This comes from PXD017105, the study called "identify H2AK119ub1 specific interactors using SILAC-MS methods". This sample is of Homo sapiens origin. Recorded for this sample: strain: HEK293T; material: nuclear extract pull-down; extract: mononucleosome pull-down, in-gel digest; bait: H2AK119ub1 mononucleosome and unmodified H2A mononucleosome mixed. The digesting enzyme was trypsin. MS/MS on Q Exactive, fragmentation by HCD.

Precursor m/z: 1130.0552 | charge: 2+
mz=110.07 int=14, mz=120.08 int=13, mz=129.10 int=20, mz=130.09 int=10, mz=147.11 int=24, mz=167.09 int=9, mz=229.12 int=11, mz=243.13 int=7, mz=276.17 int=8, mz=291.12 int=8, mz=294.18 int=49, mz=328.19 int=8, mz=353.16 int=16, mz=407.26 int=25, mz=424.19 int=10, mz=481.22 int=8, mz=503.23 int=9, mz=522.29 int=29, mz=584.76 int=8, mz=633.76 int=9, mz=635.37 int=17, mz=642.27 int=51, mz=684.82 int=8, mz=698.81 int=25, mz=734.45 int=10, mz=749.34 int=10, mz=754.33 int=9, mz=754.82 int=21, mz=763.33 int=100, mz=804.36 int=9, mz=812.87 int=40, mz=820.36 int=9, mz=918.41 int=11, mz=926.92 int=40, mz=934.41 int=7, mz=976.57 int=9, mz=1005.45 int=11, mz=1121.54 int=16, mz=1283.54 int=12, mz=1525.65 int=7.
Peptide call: NTHATTH[+57.0215]NAYDLEVIDIFK [favoured]
Neutral mass: 2258.096 Da
Labelled peaks:
147.11 → y1
294.18 → y2
407.26 → y3
522.29 → y4
635.37 → y5
734.45 → y6
976.57 → y8
353.16 → b3
424.19 → b4
820.36 → b7
934.41 → b8
1005.45 → b9
503.23 → b9^2+
584.76 → b10^2+
1283.54 → b11
642.27 → b11^2+
698.81 → b12^2+
1525.65 → b13
763.33 → b13^2+
812.87 → b14^2+
926.92 → b16^2+
129.10 → y1-H2O
130.09 → y1-NH3
276.17 → y2-H2O
633.76 → b11-NH3^2+
754.33 → b13-H2O^2+
754.82 → b13-NH3^2+
804.36 → b14-NH3^2+
918.41 → b16-NH3^2+
1121.54 → prec-NH3^2+
229.12 → int DL
243.13 → int LE
328.19 → int VID
481.22 → int TH[+57.0215]NA
110.07 → immonium H
120.08 → immonium F